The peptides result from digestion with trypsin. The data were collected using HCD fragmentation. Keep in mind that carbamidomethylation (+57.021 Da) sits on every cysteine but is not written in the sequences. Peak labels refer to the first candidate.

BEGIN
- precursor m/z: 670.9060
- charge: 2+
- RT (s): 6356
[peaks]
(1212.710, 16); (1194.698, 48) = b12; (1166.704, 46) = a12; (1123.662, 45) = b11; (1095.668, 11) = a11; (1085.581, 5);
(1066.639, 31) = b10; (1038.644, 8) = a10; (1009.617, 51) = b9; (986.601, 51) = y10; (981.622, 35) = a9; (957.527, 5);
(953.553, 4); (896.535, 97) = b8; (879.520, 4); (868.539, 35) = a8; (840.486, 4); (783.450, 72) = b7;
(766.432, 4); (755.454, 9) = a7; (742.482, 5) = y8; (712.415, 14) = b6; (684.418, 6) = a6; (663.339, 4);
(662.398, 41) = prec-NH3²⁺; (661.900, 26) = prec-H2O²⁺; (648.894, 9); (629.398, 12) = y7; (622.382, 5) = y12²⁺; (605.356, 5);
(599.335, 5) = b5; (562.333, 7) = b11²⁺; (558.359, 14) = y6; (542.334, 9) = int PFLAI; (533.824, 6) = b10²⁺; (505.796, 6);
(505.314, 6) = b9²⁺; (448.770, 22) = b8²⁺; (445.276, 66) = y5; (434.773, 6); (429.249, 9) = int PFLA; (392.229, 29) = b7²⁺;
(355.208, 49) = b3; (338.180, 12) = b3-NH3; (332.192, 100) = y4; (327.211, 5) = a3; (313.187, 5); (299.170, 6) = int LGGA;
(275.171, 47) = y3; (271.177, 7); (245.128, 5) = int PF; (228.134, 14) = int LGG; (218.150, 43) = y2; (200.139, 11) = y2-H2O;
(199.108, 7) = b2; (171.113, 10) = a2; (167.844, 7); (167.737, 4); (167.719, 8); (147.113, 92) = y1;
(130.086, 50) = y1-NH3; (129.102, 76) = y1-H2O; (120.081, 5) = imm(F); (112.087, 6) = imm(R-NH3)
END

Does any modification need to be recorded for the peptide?
No, none to report.

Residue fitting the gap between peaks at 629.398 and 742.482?
That is a gap of 113.084, so it matches leucine or isoleucine (L/I) (residue mass 113.084).

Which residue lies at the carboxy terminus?
Lysine (K).

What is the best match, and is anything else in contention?
PTRPFLAILGGAK
Probability correct: 99%
Other contenders: none close

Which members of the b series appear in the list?
b2, b3, b5, b6, b7, b8, b9, b10, b11 and b12.

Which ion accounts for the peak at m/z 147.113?
What appears at m/z 147.113 is y1, namely the last residue (K), charge 1+.